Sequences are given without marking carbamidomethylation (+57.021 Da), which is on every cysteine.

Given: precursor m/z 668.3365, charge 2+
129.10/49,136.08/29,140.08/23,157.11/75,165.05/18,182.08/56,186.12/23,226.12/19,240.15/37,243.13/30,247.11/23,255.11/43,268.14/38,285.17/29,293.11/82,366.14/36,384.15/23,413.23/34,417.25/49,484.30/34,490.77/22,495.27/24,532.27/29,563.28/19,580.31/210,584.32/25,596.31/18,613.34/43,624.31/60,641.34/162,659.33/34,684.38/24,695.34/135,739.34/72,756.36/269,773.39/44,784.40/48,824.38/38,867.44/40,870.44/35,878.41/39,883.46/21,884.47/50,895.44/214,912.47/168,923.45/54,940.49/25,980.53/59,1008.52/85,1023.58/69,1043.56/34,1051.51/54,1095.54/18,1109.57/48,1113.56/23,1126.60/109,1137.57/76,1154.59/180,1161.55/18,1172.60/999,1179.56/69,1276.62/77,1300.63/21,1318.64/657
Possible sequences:
1. RQQVEDRLEY - secure, 99%
Calculated monoisotopic mass: 1334.6579 Da | Explained intensity: 46% | Cleavages seen: 8 of 9 | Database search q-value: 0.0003 | Protein: Nucleolar protein 56 (nol-56, Q21276) | Residues: 404-413
Peaks accounted for: 756.36 b6, 895.44 b7-17, 580.31 y4, 1154.59 b9, 912.47 b7, 641.34 b5, 695.34 y5, 1126.60 a9, 1008.52 b8-17, 293.11 y2-18, 1137.57 b9-17, 739.34 b6-17, 1179.56 y9, 624.31 b5-17, 182.08 y1, 923.45 y7, 1051.51 y8, 884.47 a7, 613.34 a5, 268.14 b2-17, 824.38 y6, 413.23 b3, 659.33 parent-18^2, 243.13 int(LE), 136.08 Imm-Y, 285.17 b2, 495.27 b4-17, 563.28 y4-17, 1161.55 y9-18

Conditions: Biological source: Caenorhabditis elegans. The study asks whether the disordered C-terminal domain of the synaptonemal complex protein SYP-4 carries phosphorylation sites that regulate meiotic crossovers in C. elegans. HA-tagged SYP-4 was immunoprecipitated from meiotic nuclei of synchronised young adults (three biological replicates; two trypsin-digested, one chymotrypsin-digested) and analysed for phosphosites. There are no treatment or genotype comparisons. The sample: strain: syp-4::ha(ie29); gfp::cosa-1(meIs8); genotype: HA-tagged SYP-4, GFP-tagged COSA-1; material: meiotic nuclei from germline; time: young adult (48 hours after L1); medium: peptone-enriched nematode growth medium with E. coli OP50; treatment: bait: anti-HA antibody (SYP-4::HA); extract: anti-HA immunoprecipitation, in-gel digestion. Proteins were proteolysed with chymotrypsin.